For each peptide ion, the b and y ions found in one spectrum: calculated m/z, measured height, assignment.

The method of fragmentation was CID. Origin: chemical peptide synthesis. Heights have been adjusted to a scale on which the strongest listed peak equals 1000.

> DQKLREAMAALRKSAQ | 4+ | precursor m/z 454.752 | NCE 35
147.08 [106] = y1
197.12 [5] = y5^3+
214.46 [2] = b5^3+
217.12 [3] = y4^2+
218.11 [19] = y2
243.14 [6] = b4^2+
244.09 [134] = b2
257.48 [4] = b6^3+
281.16 [13] = b7^3+
282.17 [6] = y8^3+
295.17 [14] = y5^2+
305.15 [17] = y3
321.19 [49] = b5^2+
348.51 [5] = b9^3+
351.72 [19] = y6^2+
372.19 [28] = b3
372.19 [28] = b10^3+
385.71 [49] = b6^2+
409.89 [27] = b11^3+
433.24 [56] = y4
444.58 [375] = y12^3+
461.92 [102] = b12^3+
485.27 [51] = b4
486.75 [91] = b8^2+
488.27 [218] = y9^2+
504.62 [77] = b13^3+
522.27 [220] = b9^2+
523.79 [173] = y10^2+
533.63 [63] = b14^3+
557.79 [1000] = b10^2+
567.66 [153] = y15^3+
588.31 [183] = y11^2+
589.34 [64] = y5
614.33 [18] = b11^2+
641.37 [14] = b5
666.36 [7] = y12^2+
692.38 [21] = b12^2+
702.43 [16] = y6
722.91 [13] = y13^2+
756.43 [20] = b13^2+
770.42 [7] = b6
773.46 [15] = y7
841.45 [9] = b7
844.50 [11] = y8
972.49 [4] = b8
975.54 [2] = y9
1043.53 [2] = b9
1046.58 [1] = y10
1114.57 [1] = b10
1227.65 [1] = b11

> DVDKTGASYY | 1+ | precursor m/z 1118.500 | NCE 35
330.13 [12] = b3
345.14 [26] = y2
432.18 [14] = y3
458.22 [152] = b4
503.21 [7] = y4
559.27 [361] = b5
560.24 [212] = y5
616.29 [106] = b6
661.28 [160] = y6
687.33 [555] = b7
774.36 [358] = b8
789.38 [570] = y7
904.40 [403] = y8
937.43 [1000] = b9
1003.47 [414] = y9

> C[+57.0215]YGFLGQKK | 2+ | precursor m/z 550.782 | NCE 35
275.21 [47] = y2
287.19 [6] = y5^2+
324.10 [112] = b2
360.72 [9] = y6^2+
381.12 [210] = b3
389.23 [36] = y7^2+
403.27 [21] = y3
460.29 [340] = y4
470.77 [119] = y8^2+
477.73 [12] = b8^2+
528.19 [141] = b4
573.37 [273] = y5
641.28 [65] = b5
698.30 [29] = b6
720.44 [127] = y6
777.46 [1000] = y7
826.36 [61] = b7
940.53 [51] = y8
954.45 [71] = b8

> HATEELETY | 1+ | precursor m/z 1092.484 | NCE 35
310.15 [6] = b3
412.17 [3] = y3
439.19 [67] = b4
525.26 [7] = y4
568.24 [186] = b5
654.30 [9] = y5
681.32 [453] = b6
783.34 [17] = y6
810.36 [1000] = b7
884.39 [43] = y7
911.41 [889] = b8
955.43 [10] = y8

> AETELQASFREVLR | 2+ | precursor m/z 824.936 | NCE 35
288.20 [21] = y2
302.13 [17] = b3
387.27 [124] = y3
431.18 [35] = b4
453.76 [4] = y7^2+
489.28 [70] = y8^2+
516.31 [88] = y4
544.26 [40] = b5
553.31 [31] = y9^2+
567.28 [12] = b10^2+
609.85 [497] = y10^2+
631.80 [19] = b11^2+
672.32 [36] = b6
672.42 [36] = y5
674.37 [40] = y11^2+
681.34 [9] = b12^2+
724.90 [1000] = y12^2+
737.88 [10] = b13^2+
743.36 [34] = b7
789.42 [35] = y13^2+
819.48 [3] = y6
830.39 [5] = b8
906.52 [28] = y7
977.46 [40] = b9
977.55 [40] = y8
1105.61 [30] = y9
1133.56 [64] = b10
1218.70 [8] = y10
1262.60 [144] = b11
1347.74 [3] = y11
1361.67 [81] = b12
1448.79 [6] = y12
1474.75 [238] = b13

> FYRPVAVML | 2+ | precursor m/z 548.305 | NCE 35
263.14 [205] = y2
311.14 [8] = b2
332.18 [9] = b5^2+
362.21 [30] = y3
393.24 [1] = y7^2+
417.24 [169] = b7^2+
433.25 [40] = y4
467.24 [51] = b3
482.76 [1000] = b8^2+
532.32 [31] = y5
564.29 [2] = b4
629.37 [37] = y6
663.36 [25] = b5
734.40 [70] = b6
785.47 [26] = y7
833.47 [465] = b7
948.53 [6] = y8
964.51 [119] = b8

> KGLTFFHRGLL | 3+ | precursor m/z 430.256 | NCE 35
132.10 [34] = y1
150.11 [1] = b3^2+
186.12 [3] = b2
200.63 [2] = b4^2+
245.19 [13] = y2
274.17 [1] = b5^2+
302.21 [7] = y3
371.72 [393] = y6^2+
400.26 [13] = b4
416.23 [42] = b7^2+
445.26 [27] = y7^2+
458.31 [115] = y4
494.28 [31] = b8^2+
495.78 [73] = y8^2+
522.79 [17] = b9^2+
547.32 [78] = b5
552.32 [70] = y9^2+
579.33 [314] = b10^2+
580.83 [1000] = y10^2+
595.37 [270] = y5
694.39 [22] = b6
742.44 [67] = y6
831.45 [2] = b7
889.50 [16] = y7
987.55 [1] = b8
990.55 [6] = y8
1044.57 [1] = b9

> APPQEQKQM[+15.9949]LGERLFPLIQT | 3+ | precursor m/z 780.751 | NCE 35
248.12 [21] = y2
266.15 [1] = b3
361.21 [9] = y3
394.21 [1] = b4
454.24 [1] = b8^2+
474.29 [1] = y4
523.25 [6] = b5
527.75 [2] = b9^2+
558.82 [1] = y9^2+
571.34 [118] = y5
584.29 [5] = b10^2+
587.33 [1] = y10^2+
612.81 [1] = b11^2+
643.88 [2] = y11^2+
651.31 [14] = b6
677.33 [3] = b12^2+
717.39 [13] = y12^2+
718.41 [37] = y6
755.38 [23] = b13^2+
811.92 [72] = b14^2+
831.50 [3] = y7
845.47 [1] = y14^2+
885.45 [609] = b15^2+
909.50 [5] = y15^2+
933.98 [17] = b16^2+
974.02 [2] = y16^2+
987.60 [1] = y8
990.52 [362] = b17^2+
1038.05 [9] = y17^2+
1047.06 [1000] = b18^2+
1054.50 [7] = b9
1086.58 [31] = y18^2+
1111.09 [46] = b19^2+
1116.64 [1] = y9
1167.58 [1] = b10
1173.66 [3] = y10
1224.60 [1] = b11
1286.75 [1] = y11
1353.65 [1] = b12
1433.78 [1] = y12
1689.94 [1] = y14

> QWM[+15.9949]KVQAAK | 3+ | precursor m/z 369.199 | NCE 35
145.10 [3] = y3^2+
147.11 [82] = y1
209.13 [27] = y4^2+
218.15 [27] = y2
258.66 [135] = y5^2+
289.19 [209] = y3
315.15 [67] = b2
322.71 [1000] = y6^2+
396.23 [309] = y7^2+
409.20 [14] = b6^2+
417.25 [197] = y4
462.18 [50] = b3
480.24 [196] = b8^2+
489.27 [161] = y8^2+
516.31 [50] = y5
590.28 [63] = b4
644.41 [4] = y6
689.34 [10] = b5

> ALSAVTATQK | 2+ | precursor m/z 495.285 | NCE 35
147.11 [7] = y1
185.13 [202] = b2
272.16 [74] = b3
275.17 [19] = y2
324.19 [11] = y6^2+
343.20 [78] = b4
376.22 [191] = y3
403.22 [177] = y8^2+
442.27 [334] = b5
447.26 [216] = y4
459.77 [21] = y9^2+
543.31 [155] = b6
548.30 [558] = y5
614.35 [110] = b7
647.37 [384] = y6
715.40 [29] = b8
718.41 [161] = y7
805.44 [1000] = y8
843.46 [45] = b9
918.53 [1] = y9

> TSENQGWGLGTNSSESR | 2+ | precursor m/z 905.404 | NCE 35
262.15 [20] = y2
318.13 [5] = b3
391.19 [25] = y3
419.19 [1] = y8^2+
432.17 [20] = b4
478.23 [55] = y4
504.24 [2] = y10^2+
560.23 [62] = b5
565.26 [117] = y5
597.28 [13] = y11^2+
617.25 [23] = b6
625.79 [4] = y12^2+
679.30 [141] = y6
689.82 [15] = y13^2+
746.84 [102] = y14^2+
780.35 [122] = y7
803.33 [144] = b7
811.36 [80] = y15^2+
837.37 [844] = y8
854.88 [18] = y16^2+
860.35 [41] = b8
950.45 [171] = y9
973.44 [141] = b9
1007.48 [1000] = y10
1030.46 [23] = b10
1131.51 [26] = b11
1193.55 [205] = y11
1245.55 [33] = b12
1250.58 [382] = y12
1332.58 [19] = b13
1378.63 [63] = y13
1419.61 [9] = b14
1492.68 [18] = y14
1548.66 [23] = b15
1621.72 [3] = y15
1635.69 [13] = b16

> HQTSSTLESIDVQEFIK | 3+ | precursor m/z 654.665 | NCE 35
204.14 [13] = y3^2+
260.20 [107] = y2
266.12 [26] = b2
271.12 [41] = b5^2+
367.17 [56] = b3
378.19 [72] = b7^2+
382.22 [41] = y6^2+
407.27 [184] = y3
439.73 [43] = y7^2+
442.71 [178] = b8^2+
454.20 [162] = b4
486.23 [184] = b9^2+
496.28 [162] = y8^2+
536.31 [455] = y4
541.24 [120] = b5
542.77 [407] = b10^2+
600.28 [331] = b11^2+
604.31 [162] = y10^2+
642.28 [306] = b6
649.81 [11] = b12^2+
664.37 [290] = y5
711.38 [75] = y12^2+
713.84 [84] = b13^2+
754.90 [145] = y13^2+
755.37 [245] = b7
763.43 [352] = y6
778.37 [153] = b14^2+
798.41 [94] = y14^2+
848.94 [30] = y15^2+
851.90 [523] = b15^2+
878.46 [1000] = y7
884.41 [184] = b8
908.44 [869] = b16^2+
971.44 [140] = b9
991.55 [105] = y8
1078.58 [162] = y9
1084.53 [53] = b10
1199.55 [54] = b11
1207.62 [18] = y10

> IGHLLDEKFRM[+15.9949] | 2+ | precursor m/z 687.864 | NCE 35
308.17 [402] = b3
322.15 [72] = y2
325.19 [4] = b6^2+
421.20 [345] = y6^2+
421.26 [345] = b4
469.22 [183] = y3
527.29 [8] = b9^2+
534.28 [372] = y8^2+
534.34 [372] = b5
597.32 [245] = y4
602.81 [1000] = y9^2+
605.34 [414] = b10^2+
631.32 [333] = y10^2+
649.37 [372] = b6
726.36 [418] = y5
778.41 [247] = b7
841.39 [473] = y6
906.50 [113] = b8
954.47 [636] = y7
1053.57 [50] = b9
1067.56 [270] = y8
1204.61 [2] = y9
1209.67 [30] = b10
1261.64 [3] = y10

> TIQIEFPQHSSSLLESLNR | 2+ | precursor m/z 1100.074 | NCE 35
343.20 [35] = b3
402.25 [10] = y3
456.28 [33] = b4
489.28 [157] = y4
553.30 [5] = y10^2+
585.32 [61] = b5
591.30 [3] = b10^2+
618.32 [73] = y5
621.83 [13] = y11^2+
634.82 [5] = b11^2+
678.33 [8] = b12^2+
685.85 [8] = y12^2+
731.40 [89] = y6
732.39 [82] = b6
734.38 [104] = y13^2+
734.88 [104] = b13^2+
791.42 [8] = b14^2+
807.92 [198] = y14^2+
829.45 [10] = b7
844.49 [53] = y7
855.94 [5] = b15^2+
872.44 [44] = y15^2+
899.45 [2] = b16^2+
928.98 [148] = y16^2+
931.52 [69] = y8
956.00 [7] = b17^2+
957.50 [24] = b8
993.01 [134] = y17^2+
1018.55 [137] = y9
1049.55 [20] = y18^2+
1094.56 [1] = b9
1105.58 [91] = y10
1181.59 [58] = b10
1242.64 [196] = y11
1268.63 [17] = b11
1355.66 [18] = b12
1370.70 [54] = y12
1467.76 [1000] = y13
1468.74 [834] = b13
1581.83 [54] = b14
1614.82 [251] = y14
1710.87 [83] = b15
1743.87 [89] = y15
1797.90 [7] = b16
1856.95 [27] = y16
1910.99 [12] = b17
1985.01 [1] = y17